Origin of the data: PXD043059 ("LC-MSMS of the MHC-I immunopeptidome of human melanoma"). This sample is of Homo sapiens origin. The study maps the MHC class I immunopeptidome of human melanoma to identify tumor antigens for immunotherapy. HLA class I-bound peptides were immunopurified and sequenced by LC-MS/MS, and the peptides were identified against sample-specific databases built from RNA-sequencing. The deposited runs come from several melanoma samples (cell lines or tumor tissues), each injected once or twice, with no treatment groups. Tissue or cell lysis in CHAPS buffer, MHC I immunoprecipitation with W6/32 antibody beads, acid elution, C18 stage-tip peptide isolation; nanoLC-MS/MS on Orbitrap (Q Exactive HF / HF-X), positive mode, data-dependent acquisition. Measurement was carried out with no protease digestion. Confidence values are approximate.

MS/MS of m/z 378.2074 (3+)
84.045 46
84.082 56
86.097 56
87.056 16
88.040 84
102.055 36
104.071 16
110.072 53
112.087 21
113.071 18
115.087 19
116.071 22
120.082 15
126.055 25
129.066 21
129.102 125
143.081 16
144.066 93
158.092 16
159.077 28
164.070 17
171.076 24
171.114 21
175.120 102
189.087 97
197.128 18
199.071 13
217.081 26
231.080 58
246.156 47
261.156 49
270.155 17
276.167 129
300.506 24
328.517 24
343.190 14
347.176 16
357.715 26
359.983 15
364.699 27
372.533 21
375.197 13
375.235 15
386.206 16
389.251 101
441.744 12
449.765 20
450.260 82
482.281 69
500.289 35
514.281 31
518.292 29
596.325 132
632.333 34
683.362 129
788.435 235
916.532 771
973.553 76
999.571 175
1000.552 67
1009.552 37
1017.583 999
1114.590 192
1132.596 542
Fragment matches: y1 (175.120), y2 (276.167), y3 (389.251), y4 (518.292), y5 (632.333), y6 (788.435), y7 (916.532), y8 (1017.583), b2 (217.081), y1-NH3 (158.092), y4-H2O (500.289), y6-NH3²⁺ (386.206), y7-H2O²⁺ (449.765), y7-NH3²⁺ (450.260), y8-H2O (999.571), y8-NH3 (1000.552), b2-H2O (199.071), a1 (88.040), a2 (189.087), prec-NH3³⁺ (372.533), immonium E-H2O (84.045), immonium K-NH3 (84.082), immonium L/I (86.097), immonium N (87.056), immonium E (102.055), immonium R-NH3 (112.087)
Candidate sequences:
#1 DTKRNELTR 0.99
Formula: C45H81N17O17
Bond coverage: 8 of 8
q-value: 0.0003
Source protein: EF-hand calcium-binding domain-containing protein 7 (EFCAB7, A8K855)
Location: 453-461
Order taken from the database: none